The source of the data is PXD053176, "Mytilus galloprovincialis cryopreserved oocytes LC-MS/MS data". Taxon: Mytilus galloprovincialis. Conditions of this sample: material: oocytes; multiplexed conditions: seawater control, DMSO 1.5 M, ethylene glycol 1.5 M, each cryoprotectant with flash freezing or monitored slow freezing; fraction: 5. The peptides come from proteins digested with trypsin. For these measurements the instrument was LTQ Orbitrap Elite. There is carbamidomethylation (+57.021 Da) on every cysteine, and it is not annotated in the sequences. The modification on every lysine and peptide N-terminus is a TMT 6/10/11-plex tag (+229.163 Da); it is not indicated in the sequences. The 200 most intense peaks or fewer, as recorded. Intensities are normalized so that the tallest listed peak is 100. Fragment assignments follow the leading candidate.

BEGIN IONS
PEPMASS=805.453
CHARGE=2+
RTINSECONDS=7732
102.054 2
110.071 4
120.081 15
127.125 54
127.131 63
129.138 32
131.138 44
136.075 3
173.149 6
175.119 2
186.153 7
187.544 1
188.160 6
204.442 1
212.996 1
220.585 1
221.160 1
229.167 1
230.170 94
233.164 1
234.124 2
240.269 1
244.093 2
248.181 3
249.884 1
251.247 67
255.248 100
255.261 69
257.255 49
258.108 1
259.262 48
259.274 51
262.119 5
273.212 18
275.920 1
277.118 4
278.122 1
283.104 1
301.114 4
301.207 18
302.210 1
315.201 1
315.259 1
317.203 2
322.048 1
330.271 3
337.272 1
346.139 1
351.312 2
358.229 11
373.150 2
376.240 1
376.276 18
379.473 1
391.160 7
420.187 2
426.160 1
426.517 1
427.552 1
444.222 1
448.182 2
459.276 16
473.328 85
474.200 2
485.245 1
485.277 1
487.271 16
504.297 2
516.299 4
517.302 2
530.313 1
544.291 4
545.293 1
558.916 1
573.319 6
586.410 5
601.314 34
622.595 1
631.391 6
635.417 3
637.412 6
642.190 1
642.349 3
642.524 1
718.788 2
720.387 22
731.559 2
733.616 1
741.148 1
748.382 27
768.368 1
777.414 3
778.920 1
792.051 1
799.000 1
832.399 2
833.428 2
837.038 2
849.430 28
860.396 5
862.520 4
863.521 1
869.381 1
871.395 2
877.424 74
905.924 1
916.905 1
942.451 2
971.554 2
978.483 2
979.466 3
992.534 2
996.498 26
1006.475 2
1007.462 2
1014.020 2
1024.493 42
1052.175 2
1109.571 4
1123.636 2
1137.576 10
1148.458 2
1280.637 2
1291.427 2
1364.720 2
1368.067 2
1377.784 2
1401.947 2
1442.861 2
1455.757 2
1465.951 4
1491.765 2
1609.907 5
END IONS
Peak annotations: {"102.054": "imm(E)", "120.081": "imm(F)", "127.125": "tag reporter", "127.131": "tag reporter", "129.138": "tag reporter", "131.138": "tag reporter", "230.170": "cleaved tag", "273.212": "a1", "283.104": "internal GEN-H2O", "301.114": "internal GEN", "301.207": "b1", "302.210": "b1+i", "358.229": "b2", "373.150": "internal ENF-H2O", "376.276": "y1", "391.160": "internal ENF", "448.182": "internal GENF", "459.276": "a3", "473.328": "y2", "487.271": "b3", "573.319": "a4", "586.410": "y3", "601.314": "b4", "720.387": "a5", "748.382": "b5", "849.430": "a6", "860.396": "b6-NH3", "862.520": "y5", "863.521": "y5+i", "877.424": "b6", "996.498": "a7", "1006.475": "b7-H2O", "1007.462": "b7-NH3", "1024.493": "b7", "1123.636": "y7", "1137.576": "b8", "1609.907": "p"}
Match: AGENFEFIPK
Estimated confidence: confident, 99%
Not ruled out: none close
Mods: only the fixed ones; Chemical formula: C70[13C]8H118N14[15N]2O20; Calculated monoisotopic mass: 1608.8917 Da; Matched intensity: 58%; Backbone bonds with an ion: 9 of 9; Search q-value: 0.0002; Protein match: Cathepsin B-like cysteine proteinase (MGAL_10B076451, A0A8B6DHE3); Position in protein: 42-51; Taxon: Mytilus galloprovincialis; Order taken from the database: none